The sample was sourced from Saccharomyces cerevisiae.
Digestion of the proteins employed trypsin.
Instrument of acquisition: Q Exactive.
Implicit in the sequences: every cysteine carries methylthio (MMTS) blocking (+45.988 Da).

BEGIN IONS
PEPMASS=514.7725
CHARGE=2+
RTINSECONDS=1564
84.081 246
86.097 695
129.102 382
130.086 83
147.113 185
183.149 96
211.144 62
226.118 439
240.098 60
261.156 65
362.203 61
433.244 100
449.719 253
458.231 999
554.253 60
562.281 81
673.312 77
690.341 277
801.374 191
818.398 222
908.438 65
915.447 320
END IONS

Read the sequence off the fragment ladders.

Given a precursor m/z of 514.7725 and a charge of 2+, the neutral mass equals 1027.530 Da.

From the C-terminus, the y series, with water plus one proton (19.018) as its origin:
y1 147.113: +128.095 = K
y2 261.156: +114.043 = N
y3 362.203: +101.047 = T
y4 433.244: +71.041 = A
y5 562.281: +129.037 = E
y6 690.341: +128.060 = Q
y7 818.398: +128.057 = Q
y8 915.447: +97.049 = P
Gap between the last y ion and the whole peptide (MH+): 113.09 = L/I

The peptide comes out as IPQQEATNK, calculated mass 1027.530 Da. The masses do not tell L from I, so that choice is not read from the ladders.

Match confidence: confident
Assigned peaks: {"147.113": "y1 +K", "261.156": "y2 +N", "362.203": "y3 +T", "433.244": "y4 +A", "562.281": "y5 +E", "690.341": "y6 +Q", "818.398": "y7 +Q", "915.447": "y8 +P", "458.231": "y8^2", "211.144": "b2 +IP", "129.102": "y1-H2O", "130.086": "y1-NH3", "673.312": "y6-NH3", "801.374": "y7-NH3", "449.719": "y8-NH3^2", "183.149": "a2", "226.118": "PQ internal", "554.253": "PQQEA internal", "84.081": "imm(K-NH3)", "86.097": "imm(L/I)"}